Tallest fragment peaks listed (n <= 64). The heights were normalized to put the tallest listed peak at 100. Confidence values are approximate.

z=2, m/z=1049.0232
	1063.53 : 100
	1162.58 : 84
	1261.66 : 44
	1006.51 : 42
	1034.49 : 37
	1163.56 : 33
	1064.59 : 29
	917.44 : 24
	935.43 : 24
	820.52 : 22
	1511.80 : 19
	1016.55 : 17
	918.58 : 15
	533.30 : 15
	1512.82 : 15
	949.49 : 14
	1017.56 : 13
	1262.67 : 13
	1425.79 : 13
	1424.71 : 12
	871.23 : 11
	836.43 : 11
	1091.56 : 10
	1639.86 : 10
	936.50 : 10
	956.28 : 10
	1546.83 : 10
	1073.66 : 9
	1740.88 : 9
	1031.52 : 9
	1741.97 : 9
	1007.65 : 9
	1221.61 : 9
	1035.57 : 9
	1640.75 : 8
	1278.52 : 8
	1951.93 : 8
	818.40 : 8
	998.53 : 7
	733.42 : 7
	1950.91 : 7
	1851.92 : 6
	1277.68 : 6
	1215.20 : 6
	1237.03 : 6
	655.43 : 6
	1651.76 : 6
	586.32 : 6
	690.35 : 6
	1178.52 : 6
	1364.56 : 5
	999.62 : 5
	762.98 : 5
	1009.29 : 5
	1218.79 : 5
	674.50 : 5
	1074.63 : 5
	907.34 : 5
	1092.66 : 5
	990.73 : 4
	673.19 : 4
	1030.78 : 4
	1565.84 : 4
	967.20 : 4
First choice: DAGITQSYVVGGESSISEAVK - 99%
PTMs: none; Calculated monoisotopic mass: 2096.0273 Da; Error: +2.1 ppm; Explained intensity: 88%; Backbone bonds with an ion: 16 of 20; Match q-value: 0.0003; Order not fixed by the main ion series: D1-A2, G3-I4, S15-I16, E18-A19
Peak annotations:
1063.53  y11
1162.58  y12
1261.66  y13
1006.51  y10
1034.49  b10
1163.56  y12 iso1
1064.59  y11 iso1
917.44  b9-H2O
935.43  b9
820.52  y8 or y16++
1511.80  y15
1016.55  b10-H2O
918.58  b9-H2O iso1
533.30  y5
1512.82  y15 iso1
949.49  y9
1017.56  b10-H2O iso1
1262.67  y13 iso1
1425.79  y14 iso1
1424.71  y14
871.23  y17++
836.43  b8
1091.56  b11
1639.86  y16
936.50  b9 iso1
956.28  y19++
1546.83  b16-H2O
1073.66  b11-H2O
1740.88  y17
1741.97  y17 iso1
1007.65  y10 iso1
1035.57  b10 iso1
1640.75  y16 iso1
1951.93  b20 iso1
818.40  b8-H2O
733.42  y7
1950.91  b20
1851.92  b19
1277.68  b13
655.43  b7-H2O
1651.76  b17
586.32  b6
1364.56  b14
907.34  a9
1092.66  b11 iso1
673.19  b7

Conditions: Organism(s): Clostridioides difficile 050-P50-2011. The sample: material: cells (cytoplasmic proteome); genotype: wild type; treatment: low iron; dose: 0.2 µM iron; time: exponential growth phase; medium: Clostridium difficile minimal medium (CDMM). Enzymatic digestion was performed using trypsin. Measured on LTQ Orbitrap Elite (CID). Fragments were measured at unit resolution, so match them within 0.5 m/z.